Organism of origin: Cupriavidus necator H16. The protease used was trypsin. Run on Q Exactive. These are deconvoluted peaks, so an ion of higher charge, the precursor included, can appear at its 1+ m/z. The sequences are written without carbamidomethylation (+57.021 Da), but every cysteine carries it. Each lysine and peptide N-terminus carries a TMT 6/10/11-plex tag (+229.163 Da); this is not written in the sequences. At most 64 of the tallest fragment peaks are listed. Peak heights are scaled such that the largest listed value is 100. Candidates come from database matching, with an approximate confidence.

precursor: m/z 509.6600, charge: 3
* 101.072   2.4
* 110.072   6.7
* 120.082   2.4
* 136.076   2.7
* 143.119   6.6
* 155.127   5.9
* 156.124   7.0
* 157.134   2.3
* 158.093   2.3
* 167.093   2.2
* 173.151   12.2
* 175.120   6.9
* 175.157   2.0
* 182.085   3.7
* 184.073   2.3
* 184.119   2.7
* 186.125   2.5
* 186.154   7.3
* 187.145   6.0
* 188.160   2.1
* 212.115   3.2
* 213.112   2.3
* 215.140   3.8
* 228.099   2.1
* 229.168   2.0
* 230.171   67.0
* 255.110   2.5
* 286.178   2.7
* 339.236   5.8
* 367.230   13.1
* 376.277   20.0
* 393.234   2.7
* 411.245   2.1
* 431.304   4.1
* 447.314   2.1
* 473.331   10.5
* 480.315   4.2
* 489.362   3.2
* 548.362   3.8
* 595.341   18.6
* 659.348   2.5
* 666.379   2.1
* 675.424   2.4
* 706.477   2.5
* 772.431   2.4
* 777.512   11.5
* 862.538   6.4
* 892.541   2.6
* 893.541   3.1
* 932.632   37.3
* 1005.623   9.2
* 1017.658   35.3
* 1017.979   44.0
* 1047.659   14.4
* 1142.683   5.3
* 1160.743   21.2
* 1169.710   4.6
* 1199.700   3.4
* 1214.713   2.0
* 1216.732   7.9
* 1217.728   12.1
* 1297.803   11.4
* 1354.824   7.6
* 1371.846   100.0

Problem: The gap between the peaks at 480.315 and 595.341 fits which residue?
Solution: gap=115.026; residue=aspartate (D); residue mass=115.027

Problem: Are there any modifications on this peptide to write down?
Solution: Negative.

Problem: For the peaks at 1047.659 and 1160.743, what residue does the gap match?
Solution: With a residue mass of 113.084, leucine or isoleucine (L/I) matches the gap of 113.084.

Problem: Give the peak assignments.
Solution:
  376.28 y1
  431.30 y4^2
  932.63 y5
  1047.66 y6
  1160.74 y7
  367.23 b1
  184.12 b1^2
  480.32 b2
  595.34 b3
  666.38 b4
  339.24 a1
  110.07 Imm-H
  230.17 whole tag

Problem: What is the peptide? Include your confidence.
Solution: HLDAGAKK 98%